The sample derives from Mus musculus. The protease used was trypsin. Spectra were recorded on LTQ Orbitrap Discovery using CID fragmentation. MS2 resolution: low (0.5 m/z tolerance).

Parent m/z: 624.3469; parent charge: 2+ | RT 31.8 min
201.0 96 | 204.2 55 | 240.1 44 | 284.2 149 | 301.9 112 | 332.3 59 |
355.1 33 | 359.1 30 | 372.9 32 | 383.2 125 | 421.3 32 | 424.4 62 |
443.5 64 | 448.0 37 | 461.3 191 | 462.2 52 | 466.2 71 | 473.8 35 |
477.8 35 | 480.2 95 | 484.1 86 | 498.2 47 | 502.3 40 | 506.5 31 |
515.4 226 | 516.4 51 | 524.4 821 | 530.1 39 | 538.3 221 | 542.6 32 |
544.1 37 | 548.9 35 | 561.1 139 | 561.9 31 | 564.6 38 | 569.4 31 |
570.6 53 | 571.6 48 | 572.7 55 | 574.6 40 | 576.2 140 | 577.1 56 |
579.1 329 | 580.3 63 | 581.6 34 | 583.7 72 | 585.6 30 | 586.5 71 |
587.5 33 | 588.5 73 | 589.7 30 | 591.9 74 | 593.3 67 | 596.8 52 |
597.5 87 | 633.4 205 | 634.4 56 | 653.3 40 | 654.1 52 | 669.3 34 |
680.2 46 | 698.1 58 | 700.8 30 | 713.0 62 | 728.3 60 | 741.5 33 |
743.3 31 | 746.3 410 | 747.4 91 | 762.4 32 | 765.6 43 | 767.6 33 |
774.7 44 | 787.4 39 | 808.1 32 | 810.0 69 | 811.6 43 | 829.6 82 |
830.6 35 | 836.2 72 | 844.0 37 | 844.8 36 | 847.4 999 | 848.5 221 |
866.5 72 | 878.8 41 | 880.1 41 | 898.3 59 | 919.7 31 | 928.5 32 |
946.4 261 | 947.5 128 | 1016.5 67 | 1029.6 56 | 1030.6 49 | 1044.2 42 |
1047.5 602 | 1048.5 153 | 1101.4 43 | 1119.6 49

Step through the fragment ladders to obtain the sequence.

With a charge of 2+, the precursor at m/z 624.3469 amounts to 1246.679 Da as a neutral molecule.

Take water plus a proton (19.018) as the start and read the y series from the C-terminus:
y2 204.2: +185.2 = possibly A + N, or G + K/Q
y3 332.3: +128.1 = K/Q
y4 461.3: +129.0 = E
y5 576.2: +114.9 = D
y6 633.4: +57.2 = G
y7 746.3: +112.9 = L/I
y8 847.4: +101.1 = T
y9 946.4: +99.0 = V
y10 1047.5: +101.1 = T
Gap between the last y ion and the whole peptide (MH+): 200.2 = possibly A + E, or L/I + S, or T + V

For the b series, read from the N-terminus and start from a proton (1.007):
b2 201.0: +200.0 = possibly A + E, or L/I + S, or T + V
b3 301.9: +100.9 = T
b5 502.3: +200.4 = possibly A + E, or L/I + S, or T + V
b 787.4: +285.1 = possibly E + R, or V + W
b 1101.4: +314.0 = possibly K/Q + W
The whole peptide (MH+ - H2O) lies 128.3 above the last b ion, matching K/Q

Across the two ladders, b 1101.4 to the complement of y 204.2: 56.9 = G

What the steps support is [200.0 Da]TVTLGDE(K/Q)G(K/Q); they leave the rest open. I and L are not distinguished.

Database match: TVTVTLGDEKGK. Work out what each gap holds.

TV accounts for the 200.0 gap (calc. 200.116).
Its calculated mass is 1246.677 Da, and the precursor gives 1246.679.

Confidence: 0.99
What each peak is: [(204.2, "y2"), (332.3, "y3"), (461.3, "y4"), (576.2, "y5"), (633.4, "y6"), (746.3, "y7"), (847.4, "y8"), (946.4, "y9"), (1047.5, "y10"), (524.4, "y10 2+"), (201.0, "b2"), (301.9, "b3"), (502.3, "b5"), (787.4, "b8"), (1101.4, "b11"), (728.3, "y7-H2O"), (1029.6, "y10-H2O"), (515.4, "y10-H2O 2+"), (284.2, "b3-H2O"), (383.2, "b4-H2O"), (484.1, "b5-H2O"), (898.3, "b9-H2O"), (462.2, "y4 13C"), (577.1, "y5 13C"), (634.4, "y6 13C"), (747.4, "y7 13C"), (848.5, "y8 13C"), (947.5, "y9 13C"), (1048.5, "y10 13C")]